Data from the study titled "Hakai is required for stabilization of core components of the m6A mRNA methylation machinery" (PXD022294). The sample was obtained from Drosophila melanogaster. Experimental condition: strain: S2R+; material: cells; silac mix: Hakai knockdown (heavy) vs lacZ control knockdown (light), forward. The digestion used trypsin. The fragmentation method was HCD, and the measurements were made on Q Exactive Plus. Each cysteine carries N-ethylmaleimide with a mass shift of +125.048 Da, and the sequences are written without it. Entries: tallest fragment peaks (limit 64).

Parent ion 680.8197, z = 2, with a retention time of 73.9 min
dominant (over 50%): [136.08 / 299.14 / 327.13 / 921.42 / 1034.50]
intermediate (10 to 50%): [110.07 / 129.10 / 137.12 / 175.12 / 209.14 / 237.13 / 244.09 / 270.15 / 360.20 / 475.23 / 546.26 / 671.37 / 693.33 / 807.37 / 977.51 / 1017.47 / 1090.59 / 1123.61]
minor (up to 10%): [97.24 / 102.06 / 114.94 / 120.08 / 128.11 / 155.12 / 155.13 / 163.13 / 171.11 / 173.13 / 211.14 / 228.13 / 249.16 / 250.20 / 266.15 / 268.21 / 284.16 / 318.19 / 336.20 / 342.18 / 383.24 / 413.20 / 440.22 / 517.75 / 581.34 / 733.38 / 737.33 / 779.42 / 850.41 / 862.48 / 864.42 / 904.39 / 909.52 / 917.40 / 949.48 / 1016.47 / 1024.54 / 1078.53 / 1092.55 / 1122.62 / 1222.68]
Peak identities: 175.12 [y1+], 360.20 [y3+], 475.23 [y4+], 546.26 [y5+], 693.33 [y6+], 807.37 [y7+], 921.42 [y8+], 1034.50 [y9+], 517.75 [y9++], 327.13 [b2+], 440.22 [b3+], 904.39 [y8-NH3+], 1017.47 [y9-NH3+], 299.14 [a2+], 228.13 [internal LN], 244.09 [internal ADG], 342.18 [internal LNN], 120.08 [imm(F)], 136.08 [imm(Y)]
Best match: YYLNNFADGQR
Confidence: 0.99
Runners-up: none
Chemical formula: C61H85N17O19
Error: +3.0 ppm
Backbone bonds with an ion: 8 of 10
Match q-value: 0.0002
Source protein: Phosphatidylinositol-3-phosphatase SAC1 (Sac1, Q9W0I6)
Protein positions: 481-491
Protein's organism: Drosophila melanogaster
Neutral mass: 1359.625 Da